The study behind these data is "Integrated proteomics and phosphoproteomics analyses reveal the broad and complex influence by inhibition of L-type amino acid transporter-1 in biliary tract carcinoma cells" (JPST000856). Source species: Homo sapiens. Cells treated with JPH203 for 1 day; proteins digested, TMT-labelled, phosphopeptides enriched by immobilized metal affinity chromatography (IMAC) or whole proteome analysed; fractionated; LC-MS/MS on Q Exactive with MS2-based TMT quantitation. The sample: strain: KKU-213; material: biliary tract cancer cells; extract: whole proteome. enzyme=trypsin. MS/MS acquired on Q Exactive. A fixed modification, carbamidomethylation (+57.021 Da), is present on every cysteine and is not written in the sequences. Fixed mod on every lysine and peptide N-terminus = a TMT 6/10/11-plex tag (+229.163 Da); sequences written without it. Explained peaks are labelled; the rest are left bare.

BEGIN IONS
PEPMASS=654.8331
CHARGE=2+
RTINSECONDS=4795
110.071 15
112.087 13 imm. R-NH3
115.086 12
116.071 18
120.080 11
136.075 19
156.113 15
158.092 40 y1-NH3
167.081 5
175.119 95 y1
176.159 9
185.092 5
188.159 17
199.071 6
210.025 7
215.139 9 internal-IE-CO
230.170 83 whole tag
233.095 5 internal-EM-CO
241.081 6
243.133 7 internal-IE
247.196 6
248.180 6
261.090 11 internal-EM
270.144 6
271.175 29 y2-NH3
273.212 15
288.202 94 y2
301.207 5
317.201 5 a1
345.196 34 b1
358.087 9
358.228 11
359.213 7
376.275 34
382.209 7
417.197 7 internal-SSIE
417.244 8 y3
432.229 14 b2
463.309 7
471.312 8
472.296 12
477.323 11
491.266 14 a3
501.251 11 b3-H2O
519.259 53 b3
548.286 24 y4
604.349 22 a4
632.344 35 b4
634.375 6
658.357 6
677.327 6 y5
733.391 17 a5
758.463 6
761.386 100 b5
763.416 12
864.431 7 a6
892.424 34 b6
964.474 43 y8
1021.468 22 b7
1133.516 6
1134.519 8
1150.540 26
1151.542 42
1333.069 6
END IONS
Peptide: DSSIEMELR
Estimated confidence: 90%
Chemical formula: C51[13C]4H94N13[15N]O20S
Explained intensity: 67%
Cleavages seen: 8 of 8
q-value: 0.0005
Stretches of unproven order: none